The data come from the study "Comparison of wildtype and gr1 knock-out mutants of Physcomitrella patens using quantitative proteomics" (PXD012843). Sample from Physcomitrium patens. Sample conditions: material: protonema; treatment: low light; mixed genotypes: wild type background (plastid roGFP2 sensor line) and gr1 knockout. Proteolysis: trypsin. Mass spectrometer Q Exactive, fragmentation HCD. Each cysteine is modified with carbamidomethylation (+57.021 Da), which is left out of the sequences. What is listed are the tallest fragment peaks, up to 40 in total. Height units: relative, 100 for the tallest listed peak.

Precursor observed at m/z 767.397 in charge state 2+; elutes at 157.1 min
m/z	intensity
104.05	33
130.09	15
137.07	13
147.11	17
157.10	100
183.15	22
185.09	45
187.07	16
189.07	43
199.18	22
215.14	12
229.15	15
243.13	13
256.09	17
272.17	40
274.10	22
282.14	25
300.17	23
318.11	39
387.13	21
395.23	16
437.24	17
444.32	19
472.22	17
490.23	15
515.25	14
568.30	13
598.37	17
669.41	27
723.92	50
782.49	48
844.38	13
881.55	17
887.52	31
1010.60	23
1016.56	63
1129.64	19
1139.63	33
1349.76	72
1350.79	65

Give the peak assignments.
* 147.11 = y1+
* 444.32 = y4+
* 887.52 = y9+
* 1016.56 = y10+
* 1129.64 = y11+
* 189.07 = b2+
* 318.11 = b3+
* 130.09 = y1-NH3+
* 387.13 = b4-H2O+
* 256.09 = internal-GES-H2O
* 274.10 = internal-GES
* 104.05 = immonium M

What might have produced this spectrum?
MGESIEDGSLAAILK
Assignment confidence: 0.99
Also possible: n/a

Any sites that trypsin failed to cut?
No missed cleavages.